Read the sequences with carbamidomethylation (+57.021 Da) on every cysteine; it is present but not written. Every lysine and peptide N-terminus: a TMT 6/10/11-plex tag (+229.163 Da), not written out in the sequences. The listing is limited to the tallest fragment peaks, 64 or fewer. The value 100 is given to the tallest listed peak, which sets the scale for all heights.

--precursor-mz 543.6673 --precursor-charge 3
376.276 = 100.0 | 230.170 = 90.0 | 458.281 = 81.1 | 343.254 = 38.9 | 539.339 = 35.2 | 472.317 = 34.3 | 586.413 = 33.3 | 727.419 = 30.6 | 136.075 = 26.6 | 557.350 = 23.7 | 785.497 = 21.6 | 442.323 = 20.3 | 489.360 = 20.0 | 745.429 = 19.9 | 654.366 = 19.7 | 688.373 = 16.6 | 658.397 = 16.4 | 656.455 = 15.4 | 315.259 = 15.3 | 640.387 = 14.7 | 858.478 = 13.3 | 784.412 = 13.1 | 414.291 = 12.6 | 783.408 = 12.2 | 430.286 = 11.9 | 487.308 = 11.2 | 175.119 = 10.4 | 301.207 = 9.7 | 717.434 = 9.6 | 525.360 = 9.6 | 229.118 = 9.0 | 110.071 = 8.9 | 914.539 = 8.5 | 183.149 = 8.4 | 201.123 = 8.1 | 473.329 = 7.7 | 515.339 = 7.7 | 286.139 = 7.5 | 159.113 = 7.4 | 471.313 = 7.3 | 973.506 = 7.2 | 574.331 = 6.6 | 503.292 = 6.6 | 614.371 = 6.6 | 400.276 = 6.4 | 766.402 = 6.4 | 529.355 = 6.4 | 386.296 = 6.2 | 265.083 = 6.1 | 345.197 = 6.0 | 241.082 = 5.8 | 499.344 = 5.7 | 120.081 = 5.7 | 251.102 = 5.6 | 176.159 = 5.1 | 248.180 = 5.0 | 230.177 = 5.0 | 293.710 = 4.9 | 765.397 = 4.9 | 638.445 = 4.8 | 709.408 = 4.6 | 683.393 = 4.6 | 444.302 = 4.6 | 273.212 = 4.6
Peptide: IVTLEEEPIK
Match probability: 99%
Competing matches: none in contention
Formula: C69[13C]8H131N13[15N]2O22
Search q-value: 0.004
Order taken from the database: T3-L4
Peak identities:
376.276,y1
489.360,y2
586.413,y3
293.710,y3(2+)
343.254,b1
442.323,b2
656.455,b4
785.497,b5
914.539,b6
525.360,b3-18
638.445,b4-18
315.259,a1
230.170,cleaved tag
Apparently also in the isolation window: LDVTSVEDYK, 3+, precursor 542.97. Ions: b2 458.281, y2 539.339, b3 557.350, y3 654.366, b4 658.397, b5 745.429, y4 783.408

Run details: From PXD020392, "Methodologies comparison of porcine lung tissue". Sample species: Sus scrofa domesticus. Cleaved with trypsin. How were the spectra acquired? On Orbitrap Fusion Lumos, using HCD.